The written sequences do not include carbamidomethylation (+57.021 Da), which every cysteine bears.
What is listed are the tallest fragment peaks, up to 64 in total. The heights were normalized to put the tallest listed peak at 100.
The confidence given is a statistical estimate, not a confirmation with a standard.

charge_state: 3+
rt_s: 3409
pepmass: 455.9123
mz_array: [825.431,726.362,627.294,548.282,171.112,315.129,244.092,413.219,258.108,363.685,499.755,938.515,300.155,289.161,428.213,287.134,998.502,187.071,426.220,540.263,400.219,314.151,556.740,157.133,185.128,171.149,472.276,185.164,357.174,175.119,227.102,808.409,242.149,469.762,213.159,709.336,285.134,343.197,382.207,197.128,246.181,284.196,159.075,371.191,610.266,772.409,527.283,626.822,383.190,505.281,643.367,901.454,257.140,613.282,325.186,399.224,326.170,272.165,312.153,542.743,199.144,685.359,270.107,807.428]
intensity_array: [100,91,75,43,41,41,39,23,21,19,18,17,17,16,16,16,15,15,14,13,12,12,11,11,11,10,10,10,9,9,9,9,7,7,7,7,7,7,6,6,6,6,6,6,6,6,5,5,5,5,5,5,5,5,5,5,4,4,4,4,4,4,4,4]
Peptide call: LGADAIVVSNHGGR (0.99)
Modifications: none
Calculated mass: 1364.7161 Da
Error: -0.7 ppm
Intensity explained: 77%
Cleavages seen: 12 of 13
Protein: L-lactate dehydrogenase, putative (SPO0813, Q5LV89)
Residues whose order the peaks leave open: none
Ion assignments: y(1) 175.119 | y(3) 289.161 | y(4) 426.220 | y(5) 540.263 | y(6) 627.294 | y(6)^2 314.151 | y(7) 726.362 | y(7)^2 363.685 | y(8) 825.431 | y(8)^2 413.219 | y(9) 938.515 | y(9)^2 469.762 | y(10)^2 505.281 | y(13)^2 626.822 | b(2) 171.112 | b(3) 242.149 | b(4) 357.174 | b(5) 428.213 | y(6)-17 610.266 | y(7)-17 709.336 | y(8)-18 807.428 | y(8)-17 808.409 | a(5) 400.219 | internal-AI-28 157.133 | internal-AD-28 159.075 | internal-VV-28 171.149 | internal-AI 185.128 | internal-IV-28 185.164 | internal-AD 187.071 | internal-VV 199.144 | internal-IV 213.159 | internal-GAD 244.092 | internal-ADA 258.108 | internal-AIV 284.196 | internal-DAI 300.155 | internal-GADA 315.129 | internal-ADAI 371.191 | internal-DAIV 399.224

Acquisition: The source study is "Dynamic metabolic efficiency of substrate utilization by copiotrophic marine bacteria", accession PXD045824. The study's record names Alteromonas macleodii and Ruegeria pomeroyi DSS-3. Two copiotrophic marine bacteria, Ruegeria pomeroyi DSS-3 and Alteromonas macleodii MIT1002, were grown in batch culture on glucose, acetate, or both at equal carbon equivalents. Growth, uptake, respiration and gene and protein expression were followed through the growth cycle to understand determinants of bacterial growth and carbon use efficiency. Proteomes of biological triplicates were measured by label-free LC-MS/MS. Recorded for this sample: strain: DSS-3; material: cells; medium: acetate. The protease used was trypsin. The data come from Orbitrap Fusion.